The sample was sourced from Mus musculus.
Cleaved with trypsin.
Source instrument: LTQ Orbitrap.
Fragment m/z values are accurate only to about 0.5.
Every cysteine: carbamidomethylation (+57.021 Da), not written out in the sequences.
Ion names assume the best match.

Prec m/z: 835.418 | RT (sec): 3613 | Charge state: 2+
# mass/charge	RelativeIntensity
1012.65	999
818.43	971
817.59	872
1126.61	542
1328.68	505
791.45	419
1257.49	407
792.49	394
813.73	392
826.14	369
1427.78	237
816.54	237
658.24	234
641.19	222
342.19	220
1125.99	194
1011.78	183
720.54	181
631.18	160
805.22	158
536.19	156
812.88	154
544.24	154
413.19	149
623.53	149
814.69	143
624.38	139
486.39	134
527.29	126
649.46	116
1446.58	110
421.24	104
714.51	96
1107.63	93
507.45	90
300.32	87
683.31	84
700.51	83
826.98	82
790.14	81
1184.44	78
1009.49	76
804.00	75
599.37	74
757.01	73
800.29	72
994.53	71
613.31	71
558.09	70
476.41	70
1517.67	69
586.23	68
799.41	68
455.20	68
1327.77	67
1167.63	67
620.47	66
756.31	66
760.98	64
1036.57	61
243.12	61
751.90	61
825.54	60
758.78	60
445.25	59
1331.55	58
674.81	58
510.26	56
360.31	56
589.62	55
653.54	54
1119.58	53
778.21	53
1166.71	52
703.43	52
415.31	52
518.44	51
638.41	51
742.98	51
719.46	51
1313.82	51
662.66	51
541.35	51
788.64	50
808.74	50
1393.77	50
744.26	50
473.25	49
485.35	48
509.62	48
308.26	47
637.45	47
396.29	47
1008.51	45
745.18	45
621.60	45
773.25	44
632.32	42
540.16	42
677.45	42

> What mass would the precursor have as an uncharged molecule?
First m/z − 1.00728, then × 2: 1668.821 Da.

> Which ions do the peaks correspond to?
ion	m/z
b2	243.12
b3	342.19
b4-NH3	396.29
b4	413.19
y4	486.39
b5-NH3	527.29
b5	544.24
y5	599.37
b6-NH3	641.19
b6	658.24
y6-NH3	683.31
y6	700.51
y13²⁺	714.51
p-H2O²⁺	826.14
y9-H2O	994.53
y9	1012.65
y10	1126.61
b11-NH3	1167.63
b11	1184.44
y11	1257.49
y12	1328.68
b12	1331.55
y13	1427.78
b13	1446.58
b14	1517.67

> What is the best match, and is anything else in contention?
NQVAMNPTNTIFDAK(+6) (confidence 0.99)

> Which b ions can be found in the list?
b2, b3, b4, b5, b6, b11, b12, b13 and b14.

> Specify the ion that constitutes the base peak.
m/z 1012.65: y9, the last 9 residues (PTNTIFDAK), charge 1+.

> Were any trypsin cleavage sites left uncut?
The peptide contains none.

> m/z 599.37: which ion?
That peak, m/z 599.37, is y5: the last 5 residues (IFDAK), charge 1+.